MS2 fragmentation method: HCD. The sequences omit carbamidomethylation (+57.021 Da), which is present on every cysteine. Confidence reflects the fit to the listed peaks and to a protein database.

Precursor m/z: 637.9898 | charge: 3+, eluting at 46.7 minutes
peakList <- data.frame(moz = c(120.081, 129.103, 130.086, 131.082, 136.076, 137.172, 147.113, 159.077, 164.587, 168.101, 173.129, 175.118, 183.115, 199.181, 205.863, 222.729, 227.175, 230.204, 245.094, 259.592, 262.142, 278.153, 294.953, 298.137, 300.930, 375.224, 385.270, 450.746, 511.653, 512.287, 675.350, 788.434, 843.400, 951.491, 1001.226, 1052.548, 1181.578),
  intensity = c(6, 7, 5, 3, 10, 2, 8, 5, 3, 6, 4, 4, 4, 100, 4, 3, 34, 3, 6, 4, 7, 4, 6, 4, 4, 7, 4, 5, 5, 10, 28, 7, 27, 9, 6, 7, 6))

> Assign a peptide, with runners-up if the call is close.
LLSAMSQETYLYHIDK [0.99]

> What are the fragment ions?
147.113 y1 +K, 262.142 y2 +D, 375.224 y3 +I, 512.287 y4 +H, 675.350 y5 +Y, 788.434 y6 +L, 951.491 y7 +Y, 1052.548 y8 +T, 1181.578 y9 +E, 843.400 y14^2+, 227.175 b2 +LL, 129.103 y1-H2O, 130.086 y1-NH3, 199.181 a2, 131.082 int SA-CO, 159.077 int SA, 136.076 imm. Y

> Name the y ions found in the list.
y1, y2, y3, y4, y5, y6, y7, y8, y9 and y14.

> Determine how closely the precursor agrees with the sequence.
Calculated m/z 637.9889 implies an error of +1.4 ppm.

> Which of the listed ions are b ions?
b2.